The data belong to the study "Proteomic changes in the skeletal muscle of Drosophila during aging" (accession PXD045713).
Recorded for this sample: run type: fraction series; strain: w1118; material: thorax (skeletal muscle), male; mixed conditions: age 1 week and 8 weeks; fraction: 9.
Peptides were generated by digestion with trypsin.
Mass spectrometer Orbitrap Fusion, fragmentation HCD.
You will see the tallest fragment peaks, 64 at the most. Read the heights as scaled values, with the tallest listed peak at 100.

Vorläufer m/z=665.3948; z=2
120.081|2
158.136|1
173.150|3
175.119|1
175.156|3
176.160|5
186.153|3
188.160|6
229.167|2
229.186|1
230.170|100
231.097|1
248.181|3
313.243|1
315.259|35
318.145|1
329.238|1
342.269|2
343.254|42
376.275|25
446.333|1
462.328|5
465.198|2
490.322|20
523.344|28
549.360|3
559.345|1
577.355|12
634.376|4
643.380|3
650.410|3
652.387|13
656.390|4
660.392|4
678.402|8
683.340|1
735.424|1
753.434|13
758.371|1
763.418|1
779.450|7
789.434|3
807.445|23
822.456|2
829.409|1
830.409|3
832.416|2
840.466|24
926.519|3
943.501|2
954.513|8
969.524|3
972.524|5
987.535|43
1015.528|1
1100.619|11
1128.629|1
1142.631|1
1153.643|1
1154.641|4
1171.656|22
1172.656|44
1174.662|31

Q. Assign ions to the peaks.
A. 230.17 -> cleaved tag; 987.54 -> y6; 343.25 -> b1; 315.26 -> a1; 523.34 -> y2; 376.28 -> y1; 840.47 -> y5; 807.45 -> b5; 490.32 -> b2; 753.43 -> y4; 652.39 -> y3; 577.36 -> b3; 954.51 -> b6; 678.40 -> b4; 779.45 -> a5; 462.33 -> a2; 656.39 -> precursor-H2O²⁺; 634.38 -> y3-H2O; 660.39 -> b4-H2O; 926.52 -> a6; 549.36 -> a3; 650.41 -> a4; 789.43 -> b5-H2O; 969.52 -> y6-H2O; 120.08 -> imm(F); 822.46 -> y5-H2O; 465.20 -> FSTE internal; 559.35 -> b3-H2O; 735.42 -> y4-H2O; 231.10 -> TE internal

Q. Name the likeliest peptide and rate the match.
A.
  (+229.16)-IFSTEFK(+229.16) - 99%